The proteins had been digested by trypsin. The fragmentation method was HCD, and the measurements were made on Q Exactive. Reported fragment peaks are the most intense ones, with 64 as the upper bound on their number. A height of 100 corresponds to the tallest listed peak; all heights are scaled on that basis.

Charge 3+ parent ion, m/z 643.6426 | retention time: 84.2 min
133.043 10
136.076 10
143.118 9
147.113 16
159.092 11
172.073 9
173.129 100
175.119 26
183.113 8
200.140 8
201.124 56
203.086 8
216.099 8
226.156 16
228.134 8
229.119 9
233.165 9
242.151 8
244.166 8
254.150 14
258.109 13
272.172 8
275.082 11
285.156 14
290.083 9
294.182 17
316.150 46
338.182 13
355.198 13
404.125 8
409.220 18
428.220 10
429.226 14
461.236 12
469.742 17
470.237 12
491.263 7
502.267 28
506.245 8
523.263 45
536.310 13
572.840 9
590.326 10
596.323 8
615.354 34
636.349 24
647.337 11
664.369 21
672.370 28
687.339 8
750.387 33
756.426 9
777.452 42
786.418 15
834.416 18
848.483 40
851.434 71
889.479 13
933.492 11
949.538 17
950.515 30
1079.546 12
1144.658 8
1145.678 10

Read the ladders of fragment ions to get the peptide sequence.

The neutral mass of the precursor (m/z 643.6426, 3+) is 1927.906 Da.

We read the y series from the C-terminus, starting from water plus a proton (19.018):
y1 175.119: +156.101 = R
y2 338.182: +163.063 = Y
y3 409.220: +71.038 = A
y4 523.263: +114.043 = N
y5 636.349: +113.086 = L/I
y6 750.387: +114.038 = N
y7 851.434: +101.047 = T
y8 950.515: +99.081 = V
y9 1079.546: +129.031 = E
Last y ion to MH+: 849.37 = unidentified residues

Stepping through the b ions from the N-terminus, beginning from a proton (1.007):
b2 201.124: +200.117 = possibly L/I + S, or T + V (order not shown)
b3 316.150: +115.026 = D

Given the precursor mass, the b ion at 316.150 and the y ion at 1079.546 break bonds that are 534.22 apart: unidentified residues

Sequence with mass gaps: {200.117}D{534.22}EVTNLNAYR. Mass does not tell L from I, so L stands for either.

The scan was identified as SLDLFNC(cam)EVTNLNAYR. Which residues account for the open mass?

200.117: SL, 200.116 by calculation
534.22: LFNC(cam), 534.226 by calculation
Total: 1927.910 Da calculated, 1927.906 Da from the precursor.

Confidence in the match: 99%
Peak labels:
133.043 imm. C(cam)
136.076 imm. Y
173.129 a(2)
175.119 y(1)
183.113 b(2)-H2O
200.140 int. NL-CO
201.124 b(2)
216.099 int. TN
228.134 int. NL
229.119 int. LD
275.082 int. NC(cam)
290.083 int. C(cam)E
316.150 b(3)
338.182 y(2)
404.125 int. NC(cam)E
409.220 y(3)
523.263 y(4)
636.349 y(5)
750.387 y(6)
834.416 y(7)-NH3
851.434 y(7)
933.492 y(8)-NH3
950.515 y(8)
1079.546 y(9)